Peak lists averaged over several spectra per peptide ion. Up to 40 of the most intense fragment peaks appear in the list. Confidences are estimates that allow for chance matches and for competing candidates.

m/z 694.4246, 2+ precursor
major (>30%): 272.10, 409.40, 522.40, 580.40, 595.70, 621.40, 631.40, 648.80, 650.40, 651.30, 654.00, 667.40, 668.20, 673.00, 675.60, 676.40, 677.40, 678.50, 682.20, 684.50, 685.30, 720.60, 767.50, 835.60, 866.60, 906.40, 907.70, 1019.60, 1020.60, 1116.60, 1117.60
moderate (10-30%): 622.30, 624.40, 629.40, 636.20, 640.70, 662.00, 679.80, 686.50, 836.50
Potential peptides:
* VVGLLADVVLHPR [firm]
Modified residues: none
Calculated monoisotopic mass: 1386.8347 Da
Share of listed intensity explained: 43%
Bond coverage: 9 of 12
Protein: Mitochondrial-processing peptidase subunit alpha (Pmpca, P20069)
Residues: 162-174
Order not shown by the fragments: G3-L4, P12-R13
Labelled peaks: y2 272.10, y3 409.40, y4 522.40, y5 621.40, y6 720.60, y7 835.60, y8 906.40, y9 1019.60, y11 2+ 595.70, b8 767.50, b9 866.60, b11 1116.60, y12-H2O 2+ 636.20, y5 13C 622.30, y7 13C 836.50, y9 13C 1020.60

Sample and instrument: Organism: Rattus norvegicus. Fragmentation by CID. Low-resolution MS/MS; allow 0.5 m/z on fragment masses.